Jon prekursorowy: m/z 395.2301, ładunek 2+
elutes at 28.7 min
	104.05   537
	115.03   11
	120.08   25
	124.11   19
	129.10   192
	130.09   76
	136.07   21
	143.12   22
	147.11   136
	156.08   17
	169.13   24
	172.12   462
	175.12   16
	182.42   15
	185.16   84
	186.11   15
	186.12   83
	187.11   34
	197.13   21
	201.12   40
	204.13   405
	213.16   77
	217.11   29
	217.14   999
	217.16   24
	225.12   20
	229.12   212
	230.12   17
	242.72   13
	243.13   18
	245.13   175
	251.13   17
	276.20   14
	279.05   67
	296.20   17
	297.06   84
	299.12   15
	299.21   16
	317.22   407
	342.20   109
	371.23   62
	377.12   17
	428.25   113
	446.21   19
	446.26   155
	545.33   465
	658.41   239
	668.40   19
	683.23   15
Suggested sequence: MLVELGK
ID confidence: confident, 99%
Modifications: none
Monoisotopic mass: 788.4466 Da
Mass error: -1.2 ppm
From protein: Glucose-6-phosphate isomerase (LOC106587569, A0A1S3PV75)
Protein's organism: Salmo salar
Order taken from the database: none
Assignments:
- 104.05: imm(M)
- 129.10: y1-H2O
- 130.09: y1-NH3
- 147.11: y1
- 185.16: internal-LV-CO
- 186.12: y2-H2O
- 187.11: y2-NH3
- 201.12: internal-VE-CO
- 204.13: y2
- 213.16: internal-LV
- 217.14: a2
- 225.12: internal-EL-H2O
- 229.12: internal-VE
- 243.13: internal-EL
- 245.13: b2
- 299.21: y3-H2O
- 317.22: y3
- 342.20: internal-LVE
- 428.25: y4-H2O
- 446.26: y4
- 545.33: y5
- 658.41: y6

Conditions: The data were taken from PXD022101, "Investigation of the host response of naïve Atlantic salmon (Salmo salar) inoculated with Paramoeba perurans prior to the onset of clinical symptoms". Sample species: Salmo salar. Protease: trypsin. Peptides were fragmented with HCD and the spectra were recorded on Q Exactive.